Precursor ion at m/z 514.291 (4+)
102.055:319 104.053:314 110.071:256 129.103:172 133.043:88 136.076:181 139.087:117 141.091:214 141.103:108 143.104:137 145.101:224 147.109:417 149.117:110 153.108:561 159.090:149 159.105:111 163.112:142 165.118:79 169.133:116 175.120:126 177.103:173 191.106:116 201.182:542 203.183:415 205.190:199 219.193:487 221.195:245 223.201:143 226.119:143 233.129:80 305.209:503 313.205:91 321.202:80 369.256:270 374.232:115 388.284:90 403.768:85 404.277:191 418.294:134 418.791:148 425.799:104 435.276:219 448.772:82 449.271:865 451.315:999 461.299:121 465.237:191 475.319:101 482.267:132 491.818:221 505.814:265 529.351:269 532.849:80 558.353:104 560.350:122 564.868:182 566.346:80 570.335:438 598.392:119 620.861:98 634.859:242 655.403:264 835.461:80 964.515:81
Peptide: [iTRAQ8plex]-C[Carbamidomethyl]K[iTRAQ8plex]LEEMGFK[iTRAQ8plex] [near certain]
Modifications: an iTRAQ 8-plex tag on the N-terminus, carbamidomethylation on C1, an iTRAQ 8-plex tag on K2 and an iTRAQ 8-plex tag on K9; Share of listed intensity explained: 33%; Backbone bonds with an ion: 7 of 8; Order not shown by the fragments: G7-F8
Ion assignments: 451.315: y1, 449.271: b2++, 305.209: whole tag, 570.335: b4++, 102.055: E immonium, 104.053: M immonium, 505.814: b3++, 655.403: y3, 634.859: b5++, 465.237: b1, 133.043: C(cam) immonium

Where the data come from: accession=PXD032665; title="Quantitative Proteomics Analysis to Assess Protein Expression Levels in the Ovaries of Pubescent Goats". The material is from Capra hircus. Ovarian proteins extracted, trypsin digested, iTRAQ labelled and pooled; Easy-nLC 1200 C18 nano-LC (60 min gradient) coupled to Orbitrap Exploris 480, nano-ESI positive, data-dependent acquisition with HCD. The enzyme used for digestion was trypsin.